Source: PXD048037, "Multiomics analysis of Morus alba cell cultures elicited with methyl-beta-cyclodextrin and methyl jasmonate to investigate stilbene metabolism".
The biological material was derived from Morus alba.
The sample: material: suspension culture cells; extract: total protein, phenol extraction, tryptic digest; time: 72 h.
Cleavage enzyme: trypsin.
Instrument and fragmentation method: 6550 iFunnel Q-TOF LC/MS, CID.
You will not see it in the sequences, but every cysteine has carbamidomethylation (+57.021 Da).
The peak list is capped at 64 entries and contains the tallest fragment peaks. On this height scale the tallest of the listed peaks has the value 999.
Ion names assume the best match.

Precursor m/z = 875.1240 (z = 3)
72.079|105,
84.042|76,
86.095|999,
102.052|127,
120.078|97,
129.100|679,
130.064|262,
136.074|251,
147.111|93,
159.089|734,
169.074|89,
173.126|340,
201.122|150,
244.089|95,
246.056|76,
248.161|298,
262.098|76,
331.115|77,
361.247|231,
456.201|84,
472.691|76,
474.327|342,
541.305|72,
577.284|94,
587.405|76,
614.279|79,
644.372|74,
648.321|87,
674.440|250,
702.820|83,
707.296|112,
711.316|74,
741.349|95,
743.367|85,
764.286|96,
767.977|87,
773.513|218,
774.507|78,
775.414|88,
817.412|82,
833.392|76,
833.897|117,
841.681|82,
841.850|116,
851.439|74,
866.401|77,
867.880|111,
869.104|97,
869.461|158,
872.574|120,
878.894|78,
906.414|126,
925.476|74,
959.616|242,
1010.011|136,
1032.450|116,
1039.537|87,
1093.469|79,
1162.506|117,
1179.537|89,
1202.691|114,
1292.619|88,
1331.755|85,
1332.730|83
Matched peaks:
147.111	y1 +K
248.161	y2 +T
361.247	y3 +L
474.327	y4 +L
587.405	y5 +I
674.440	y6 +S
773.513	y7 +V
872.574	y8 +V
959.616	y9 +S
1202.691	y11 +DQ
1331.755	y12 +E
201.122	b2 +SI
541.305	b5 +KPD
743.367	b7 +DS
906.414	b8 +Y
1179.537	b10 +WS
1292.619	b11 +I
1162.506	b10-NH3
702.820	b12-NH3++
867.880	b15-NH3++
173.126	a2
869.104	parent-H2O+++
869.461	parent-NH3+++
764.286	PDDSYW internal
72.079	imm V
86.095	imm L/I
136.074	imm Y
159.089	imm W
Peptide call: SIKPDDSYWSIEDQSVVSILLTK
Conf.: secure
Mods: none
Calculated mass: 2622.3429 Da
Mass error: +2.8 ppm
Matched intensity: 59%
Bond coverage: 16 of 22
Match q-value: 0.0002
Protein match: CS domain-containing protein (L484_006823, W9RP37)